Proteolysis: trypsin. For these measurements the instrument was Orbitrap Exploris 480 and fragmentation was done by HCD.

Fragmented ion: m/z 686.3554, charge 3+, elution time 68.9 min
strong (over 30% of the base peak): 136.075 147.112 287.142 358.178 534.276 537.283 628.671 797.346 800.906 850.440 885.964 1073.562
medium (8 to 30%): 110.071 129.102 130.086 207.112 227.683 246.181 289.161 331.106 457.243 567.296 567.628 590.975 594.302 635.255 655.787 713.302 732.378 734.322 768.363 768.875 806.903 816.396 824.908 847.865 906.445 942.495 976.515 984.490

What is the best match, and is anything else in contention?
  [+42.0106]-MLAVHFDKPGGPENLYVK [very strong, 99%]

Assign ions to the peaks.
y14 2+ (800.906) | b3 (358.178) | b2 (287.142) | y10 (1073.562) | Y immonium (136.075) | y15 2+ (850.440) | y17 3+ (628.671) | y10 2+ (537.283) | y16 2+ (885.964) | y1 (147.112) | y13 2+ (732.378) | y1-H2O (129.102) | y15 3+ M+1 (567.628) | y1-NH3 (130.086) | b14 2+ (768.363) | y2 (246.181) | y16 3+ (590.975) | y15 3+ (567.296) | b15 2+ (824.908) | H immonium (110.071) | y17 2+ (942.495) | b16 2+ (906.445) | b5 (594.302) | b8 (984.490) | b4 (457.243) | y9 (976.515) | b15-NH3 2+ (816.396)